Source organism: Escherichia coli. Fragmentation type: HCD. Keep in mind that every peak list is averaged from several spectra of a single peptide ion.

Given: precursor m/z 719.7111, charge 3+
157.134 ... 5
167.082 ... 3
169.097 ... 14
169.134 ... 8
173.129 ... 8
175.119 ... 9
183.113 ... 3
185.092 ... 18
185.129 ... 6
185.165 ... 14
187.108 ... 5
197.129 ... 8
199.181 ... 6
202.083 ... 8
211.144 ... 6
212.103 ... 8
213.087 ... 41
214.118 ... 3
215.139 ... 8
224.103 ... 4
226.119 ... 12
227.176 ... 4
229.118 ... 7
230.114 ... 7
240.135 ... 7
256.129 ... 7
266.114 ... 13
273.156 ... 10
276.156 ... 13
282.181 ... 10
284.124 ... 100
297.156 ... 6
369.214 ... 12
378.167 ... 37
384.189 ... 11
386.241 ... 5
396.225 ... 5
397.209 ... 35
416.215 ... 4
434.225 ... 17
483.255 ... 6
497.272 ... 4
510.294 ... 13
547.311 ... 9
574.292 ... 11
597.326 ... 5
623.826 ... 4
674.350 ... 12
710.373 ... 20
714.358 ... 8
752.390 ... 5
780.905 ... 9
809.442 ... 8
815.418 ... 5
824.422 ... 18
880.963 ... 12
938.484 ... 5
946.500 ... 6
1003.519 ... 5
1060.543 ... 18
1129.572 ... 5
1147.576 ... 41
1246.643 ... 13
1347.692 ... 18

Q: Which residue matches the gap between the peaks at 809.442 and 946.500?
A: Subtraction gives 137.058, which matches the residue mass of histidine (H) (137.059).

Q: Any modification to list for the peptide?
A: No modification to report.

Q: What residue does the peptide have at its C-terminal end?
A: Lysine (K)

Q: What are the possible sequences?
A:
#1 DPALLSGGVTVSGGHVYIGTEK (prob. 99%)

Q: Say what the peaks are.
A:
157.134 internal-AL-CO
169.097 internal-PA
185.092 a2
185.129 internal-AL
187.108 internal-VS
199.181 internal-LL-CO
202.083 internal-SGG
213.087 b2
214.118 internal-GGV
227.176 internal-LL
256.129 a3
266.114 b3-H2O
276.156 y2
282.181 internal-PAL
284.124 b3
369.214 a4
397.209 b4
416.215 y4-H2O
434.225 y4
510.294 b5
547.311 y5
574.292 y11^2+
597.326 b6
623.826 y12^2+
674.350 y13^2+
710.373 y6
752.390 y15^2+
780.905 y16^2+
809.442 y7
815.418 y17-H2O^2+
824.422 y17^2+
880.963 y18^2+
946.500 y8
1003.519 y9
1060.543 y10
1129.572 y11-H2O
1147.576 y11
1246.643 y12
1347.692 y13

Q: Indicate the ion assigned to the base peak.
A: m/z 284.124 is assigned as b3, that is, the first 3 residues (DPA), charge 1+.

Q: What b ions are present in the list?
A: b2, b3, b4, b5 and b6.

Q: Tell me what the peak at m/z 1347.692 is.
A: m/z 1347.692 corresponds to y13, i.e. the last 13 residues (TVSGGHVYIGTEK), charge 1+.